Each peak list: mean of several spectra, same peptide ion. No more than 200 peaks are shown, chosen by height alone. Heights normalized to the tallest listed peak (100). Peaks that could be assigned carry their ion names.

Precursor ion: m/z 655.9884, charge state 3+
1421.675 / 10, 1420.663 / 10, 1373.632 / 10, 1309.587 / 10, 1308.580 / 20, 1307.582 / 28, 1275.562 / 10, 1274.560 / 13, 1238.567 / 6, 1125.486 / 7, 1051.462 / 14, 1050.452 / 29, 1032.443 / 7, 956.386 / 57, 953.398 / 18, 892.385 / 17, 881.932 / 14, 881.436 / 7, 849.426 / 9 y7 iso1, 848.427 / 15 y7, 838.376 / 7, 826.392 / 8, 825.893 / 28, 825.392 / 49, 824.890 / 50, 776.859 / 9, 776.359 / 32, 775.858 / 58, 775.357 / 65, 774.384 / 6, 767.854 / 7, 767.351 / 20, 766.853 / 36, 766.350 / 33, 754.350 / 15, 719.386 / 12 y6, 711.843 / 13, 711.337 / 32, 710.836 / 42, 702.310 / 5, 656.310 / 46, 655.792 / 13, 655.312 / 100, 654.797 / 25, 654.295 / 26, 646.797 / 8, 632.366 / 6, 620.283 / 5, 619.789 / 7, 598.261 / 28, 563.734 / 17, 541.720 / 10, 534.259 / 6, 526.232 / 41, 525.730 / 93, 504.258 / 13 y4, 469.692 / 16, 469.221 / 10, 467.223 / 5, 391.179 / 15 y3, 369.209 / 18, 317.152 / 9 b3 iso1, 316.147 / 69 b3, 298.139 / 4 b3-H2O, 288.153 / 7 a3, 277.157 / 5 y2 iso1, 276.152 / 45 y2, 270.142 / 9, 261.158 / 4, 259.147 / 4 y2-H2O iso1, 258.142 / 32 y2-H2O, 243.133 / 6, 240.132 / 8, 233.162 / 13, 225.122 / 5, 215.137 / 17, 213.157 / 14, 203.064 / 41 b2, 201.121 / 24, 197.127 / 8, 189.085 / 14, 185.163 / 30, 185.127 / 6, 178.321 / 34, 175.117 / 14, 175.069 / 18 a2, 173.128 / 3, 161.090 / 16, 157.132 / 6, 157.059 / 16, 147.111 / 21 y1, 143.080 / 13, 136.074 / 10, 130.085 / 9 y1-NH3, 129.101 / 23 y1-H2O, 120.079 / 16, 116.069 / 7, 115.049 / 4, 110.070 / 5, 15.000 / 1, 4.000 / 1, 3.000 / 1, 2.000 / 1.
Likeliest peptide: SDLVELCLAACESKLDEK - 99%
Formula: C82H140N20O31S2 | Calculated monoisotopic mass: 1964.9435 Da | Explained intensity: 18% | Backbone bonds with an ion: 8 of 17 | Source protein: Phosphoribosylamine--glycine ligase (purD, P15640) | Location: 305-322 | Protein's organism: Escherichia coli | Order not shown by the fragments: S1-D2, V4-C11, S13-K14

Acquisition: Sample from Escherichia coli. Fragment ions were generated by HCD.